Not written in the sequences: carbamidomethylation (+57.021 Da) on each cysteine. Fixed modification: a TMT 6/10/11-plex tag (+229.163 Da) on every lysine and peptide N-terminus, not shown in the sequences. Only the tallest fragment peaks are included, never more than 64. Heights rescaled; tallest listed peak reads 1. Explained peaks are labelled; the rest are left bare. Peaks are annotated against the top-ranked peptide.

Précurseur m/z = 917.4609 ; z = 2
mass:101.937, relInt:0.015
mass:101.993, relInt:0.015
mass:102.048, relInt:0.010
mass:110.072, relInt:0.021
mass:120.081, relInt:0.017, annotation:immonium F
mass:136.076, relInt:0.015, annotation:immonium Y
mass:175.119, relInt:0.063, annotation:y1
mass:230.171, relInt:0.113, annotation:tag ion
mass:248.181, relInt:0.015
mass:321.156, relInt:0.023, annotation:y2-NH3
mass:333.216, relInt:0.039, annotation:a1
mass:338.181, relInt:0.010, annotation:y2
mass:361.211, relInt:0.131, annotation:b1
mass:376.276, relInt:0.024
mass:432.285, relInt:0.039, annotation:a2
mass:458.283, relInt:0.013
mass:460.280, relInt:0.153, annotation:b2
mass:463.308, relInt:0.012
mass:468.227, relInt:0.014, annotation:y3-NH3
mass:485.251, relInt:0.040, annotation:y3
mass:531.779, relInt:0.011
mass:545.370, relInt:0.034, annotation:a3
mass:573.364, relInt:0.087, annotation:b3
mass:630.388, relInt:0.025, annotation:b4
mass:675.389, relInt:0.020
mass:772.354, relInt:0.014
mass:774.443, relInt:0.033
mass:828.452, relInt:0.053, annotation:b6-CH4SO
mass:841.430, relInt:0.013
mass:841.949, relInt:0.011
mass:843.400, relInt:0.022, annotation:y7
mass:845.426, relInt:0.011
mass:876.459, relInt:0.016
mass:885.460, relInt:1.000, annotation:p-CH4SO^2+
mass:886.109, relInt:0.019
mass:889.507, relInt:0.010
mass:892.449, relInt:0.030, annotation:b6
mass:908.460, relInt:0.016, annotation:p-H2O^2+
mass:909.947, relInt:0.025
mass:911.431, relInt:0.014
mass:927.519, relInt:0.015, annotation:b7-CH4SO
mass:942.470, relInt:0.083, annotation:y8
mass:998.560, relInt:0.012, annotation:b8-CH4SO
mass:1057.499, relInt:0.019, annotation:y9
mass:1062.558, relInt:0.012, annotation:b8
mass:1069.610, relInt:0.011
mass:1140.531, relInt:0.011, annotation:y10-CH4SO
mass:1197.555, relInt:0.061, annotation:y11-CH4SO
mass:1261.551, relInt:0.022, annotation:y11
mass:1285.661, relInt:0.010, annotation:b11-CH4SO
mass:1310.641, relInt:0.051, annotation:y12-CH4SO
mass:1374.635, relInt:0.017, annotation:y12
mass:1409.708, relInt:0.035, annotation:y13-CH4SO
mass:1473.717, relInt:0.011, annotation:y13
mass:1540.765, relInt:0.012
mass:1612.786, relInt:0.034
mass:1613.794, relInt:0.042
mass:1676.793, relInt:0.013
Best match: MVIGM(+15.99)DVAASEFYR
Conf.: very strong
Modified residues: oxidation on M5 | Molecular formula: C78[13C]4H129N18[15N]O24S2 | Matched intensity: 84% | Protein: Gamma-enolase (Eno2, P07323) | Taxon: Rattus norvegicus

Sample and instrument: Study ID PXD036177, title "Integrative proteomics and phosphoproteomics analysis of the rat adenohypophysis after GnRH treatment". Sample organism: Rattus norvegicus. The sample: material: adenohypophysis; multiplexed conditions: negative control and GnRH (gonadorelin) treated. Enzyme used for proteolysis: trypsin. Measured on Q Exactive HF (HCD).